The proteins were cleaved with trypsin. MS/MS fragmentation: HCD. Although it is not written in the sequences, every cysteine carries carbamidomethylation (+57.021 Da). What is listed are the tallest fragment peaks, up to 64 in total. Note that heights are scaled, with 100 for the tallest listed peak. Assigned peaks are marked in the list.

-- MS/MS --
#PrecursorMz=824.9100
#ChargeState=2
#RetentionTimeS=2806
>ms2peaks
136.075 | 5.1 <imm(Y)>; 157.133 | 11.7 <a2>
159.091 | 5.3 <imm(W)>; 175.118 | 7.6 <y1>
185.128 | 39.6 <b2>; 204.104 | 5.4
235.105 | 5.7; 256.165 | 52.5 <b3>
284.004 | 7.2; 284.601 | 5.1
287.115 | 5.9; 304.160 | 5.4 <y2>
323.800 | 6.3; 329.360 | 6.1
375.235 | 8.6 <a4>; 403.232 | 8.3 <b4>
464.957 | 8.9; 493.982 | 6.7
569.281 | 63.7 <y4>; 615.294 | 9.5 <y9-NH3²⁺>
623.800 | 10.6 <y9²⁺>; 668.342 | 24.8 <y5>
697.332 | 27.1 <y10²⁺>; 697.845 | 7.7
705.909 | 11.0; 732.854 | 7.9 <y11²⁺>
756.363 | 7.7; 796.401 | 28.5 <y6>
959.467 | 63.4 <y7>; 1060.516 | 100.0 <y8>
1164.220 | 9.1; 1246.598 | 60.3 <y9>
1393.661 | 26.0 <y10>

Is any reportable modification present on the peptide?
The answer is no.

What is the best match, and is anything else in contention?
  ALAFWTYQVHQER (fairly confident)

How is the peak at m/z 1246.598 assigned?
The signal at m/z 1246.598 corresponds to y9, namely the last 9 residues (WTYQVHQER), charge 1+.

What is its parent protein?
E3 ubiquitin-protein ligase CCNB1IP1 (CCNB1IP1, Q9NPC3), residues 92 to 104.

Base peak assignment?
m/z 1060.516: y8, the last 8 residues (TYQVHQER), charge 1+.

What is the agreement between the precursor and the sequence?
From the calculated m/z, 824.9152, an error of -6.3 ppm follows.